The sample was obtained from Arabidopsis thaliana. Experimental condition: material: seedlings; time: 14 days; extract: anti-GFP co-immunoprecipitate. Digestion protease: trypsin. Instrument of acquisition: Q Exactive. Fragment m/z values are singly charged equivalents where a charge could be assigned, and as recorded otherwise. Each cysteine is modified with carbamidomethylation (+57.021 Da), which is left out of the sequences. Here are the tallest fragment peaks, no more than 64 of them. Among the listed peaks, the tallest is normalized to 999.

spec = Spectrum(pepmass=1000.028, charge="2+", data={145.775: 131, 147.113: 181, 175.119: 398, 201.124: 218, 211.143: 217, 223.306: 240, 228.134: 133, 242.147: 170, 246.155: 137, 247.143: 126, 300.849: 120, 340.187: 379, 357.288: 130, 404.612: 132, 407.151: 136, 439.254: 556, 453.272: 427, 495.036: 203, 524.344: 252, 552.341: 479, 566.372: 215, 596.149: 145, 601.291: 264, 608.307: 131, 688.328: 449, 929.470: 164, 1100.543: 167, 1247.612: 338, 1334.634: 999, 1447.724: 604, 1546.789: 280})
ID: LPLEVISNGFQISPEEAR
ID confidence: 98%
Competing matches: none found
Modifications: none; Elemental formula: C89H143N23O29; Calculated mass: 1998.0422 Da; Explained intensity: 72%; Bond coverage: 10 of 17; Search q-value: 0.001; Observed mass: 1998.041 Da; Residues the ladder does not order: L1-P2, L3-E4, N8-F10, Q11-I12, P14-E16
Assignments: y1 at 175.119, internal-IS at 201.124, b2 at 211.143, y2 at 246.155, internal-PLE at 340.187, internal-PLEV at 439.254, b4 at 453.272, a5 at 524.344, b5 at 552.341, y5 at 601.291, y6 at 688.328, y8 at 929.470, y11 at 1247.612, y12 at 1334.634, y13 at 1447.724, y14 at 1546.789